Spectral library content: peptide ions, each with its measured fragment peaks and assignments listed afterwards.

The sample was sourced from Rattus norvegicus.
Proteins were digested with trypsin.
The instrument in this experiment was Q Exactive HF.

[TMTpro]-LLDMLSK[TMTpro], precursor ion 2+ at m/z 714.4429
110.071(34)
120.081(37)
136.076(37)
155.081(13)
159.092(12)
175.119(18)
179.170(19)
183.149(23)
198.087(13)
211.144(12)
216.098(16)
230.170(81)
232.177(35)
233.180(77)
305.214(129) cleaved tag
323.225(19)
348.256(14)
388.288(39)
390.303(90) a_1
418.298(233) b_1
436.255(23)
440.213(14)
440.283(48)
451.320(162) y_1
503.387(16) a_2
527.803(17)
531.382(98) b_2
535.323(37)
538.352(202) y_2
614.382(32)
622.341(25)
646.409(346) b_3
648.407(48)
651.435(103) y_3
705.439(17) precursor-18(2+)
746.405(14)
749.455(27) a_4
777.450(203) b_4
782.476(211) y_4
817.439(24)
850.449(16)
854.467(12)
862.537(33) a_5
890.534(173) b_5
897.502(128) y_5
959.558(17) b_6-18
977.565(88) b_6
995.577(33)
1002.519(40)
1010.587(167) y_6
1034.567(30)
1041.588(24)
1101.590(18)
1107.609(15)
1123.672(66)
1195.705(59)
1198.715(41)
1249.727(76)
1252.736(57)
1266.740(819)
1270.753(663)
1296.741(43)
1311.727(14)
1427.878(1000) precursor
ID confidence: 0.99